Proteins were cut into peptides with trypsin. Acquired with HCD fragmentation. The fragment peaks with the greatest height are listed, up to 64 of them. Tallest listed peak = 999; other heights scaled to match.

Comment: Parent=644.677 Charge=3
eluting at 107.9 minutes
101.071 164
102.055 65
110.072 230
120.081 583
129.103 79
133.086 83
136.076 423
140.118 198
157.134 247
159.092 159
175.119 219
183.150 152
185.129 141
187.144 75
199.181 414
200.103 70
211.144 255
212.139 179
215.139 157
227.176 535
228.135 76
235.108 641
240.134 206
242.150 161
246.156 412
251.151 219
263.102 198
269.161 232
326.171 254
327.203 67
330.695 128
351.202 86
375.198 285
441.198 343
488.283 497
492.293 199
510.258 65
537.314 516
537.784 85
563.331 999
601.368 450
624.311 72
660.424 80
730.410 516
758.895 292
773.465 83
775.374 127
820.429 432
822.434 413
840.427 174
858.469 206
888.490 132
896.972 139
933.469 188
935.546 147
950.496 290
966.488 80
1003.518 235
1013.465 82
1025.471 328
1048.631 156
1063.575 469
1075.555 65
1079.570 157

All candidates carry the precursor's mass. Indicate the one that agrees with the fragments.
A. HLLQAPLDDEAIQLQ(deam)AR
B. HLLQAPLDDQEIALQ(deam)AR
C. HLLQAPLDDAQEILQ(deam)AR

C
Series b and y, matched ions: 11 for A, 11 for B and 15 for C.

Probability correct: 0.99
Interpreted peaks:
y1 175.119
y2 246.156
y3 375.198
y4 488.283
y5 601.368
y6 730.410
y7 858.469
b2 251.151
b4 492.293
b5 563.331
b6++ 330.695
b7 773.465
b8 888.490
b9 1003.518
b10++ 537.784
internal-PLD 326.171
internal-PLDD 441.198
imm(Q) 101.071
imm(E) 102.055
imm(H) 110.072